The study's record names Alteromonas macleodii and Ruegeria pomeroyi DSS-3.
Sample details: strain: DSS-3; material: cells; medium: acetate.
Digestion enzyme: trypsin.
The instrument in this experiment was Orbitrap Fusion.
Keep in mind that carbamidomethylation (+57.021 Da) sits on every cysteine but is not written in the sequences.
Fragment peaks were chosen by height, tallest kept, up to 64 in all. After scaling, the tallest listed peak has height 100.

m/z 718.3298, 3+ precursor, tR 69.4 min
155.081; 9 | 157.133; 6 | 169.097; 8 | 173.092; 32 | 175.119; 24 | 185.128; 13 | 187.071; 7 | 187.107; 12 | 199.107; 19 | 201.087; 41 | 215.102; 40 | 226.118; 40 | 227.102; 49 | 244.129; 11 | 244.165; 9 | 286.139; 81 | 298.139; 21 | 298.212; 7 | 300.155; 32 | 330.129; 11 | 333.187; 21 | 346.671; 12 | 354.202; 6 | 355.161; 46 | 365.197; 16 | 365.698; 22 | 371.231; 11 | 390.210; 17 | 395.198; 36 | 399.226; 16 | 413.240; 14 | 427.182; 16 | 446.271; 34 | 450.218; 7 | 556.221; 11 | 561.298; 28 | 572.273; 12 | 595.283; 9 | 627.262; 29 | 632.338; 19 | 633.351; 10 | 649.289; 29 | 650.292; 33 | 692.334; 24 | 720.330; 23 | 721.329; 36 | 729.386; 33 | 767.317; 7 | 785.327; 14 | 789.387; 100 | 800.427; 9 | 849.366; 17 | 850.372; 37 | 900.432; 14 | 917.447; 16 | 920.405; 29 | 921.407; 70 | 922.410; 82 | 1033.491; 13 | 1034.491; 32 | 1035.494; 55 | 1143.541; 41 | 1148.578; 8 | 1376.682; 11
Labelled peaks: 175.119 y_1+ | 298.139 int. PEA | 333.187 y_3+ | 346.671 y_6++ | 355.161 int. QPE | 395.198 y_7++ | 427.182 int. PEAE | 450.218 y_8-H2O++ | 556.221 int. PEAEE | 572.273 y_10++ | 595.283 y_5+ | 627.262 int. PEAEEA | 692.334 y_6+ | 767.317 b_8-H2O+ | 785.327 b_8+ | 789.387 y_7+ | 917.447 y_8+ | 1143.541 y_10+
Sequence: ASPEAEEAPQPEQPPFDASR, probability 0.90
Modifications: none
Theoretical neutral mass: 2151.9709 Da
Share of listed intensity explained: 28%
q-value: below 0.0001
Protein: DNA polymerase I (polA, Q5LLS7)
Location: 306-325
Measured neutral mass: 2151.968 Da
Order not fixed by the main ion series: A1-A8, P9-Q10, P11-E12, F16-D17, A18-S19
Likely co-fragmented peptide: AEEYGSHPTTFEAPADGTIR (3+, m/z 717.00): 201.087 b_2+ | 330.129 b_3+ | 446.271 y_4+ | 561.298 y_5+ | 632.338 y_6+ | 729.386 y_7+ | 800.427 y_8+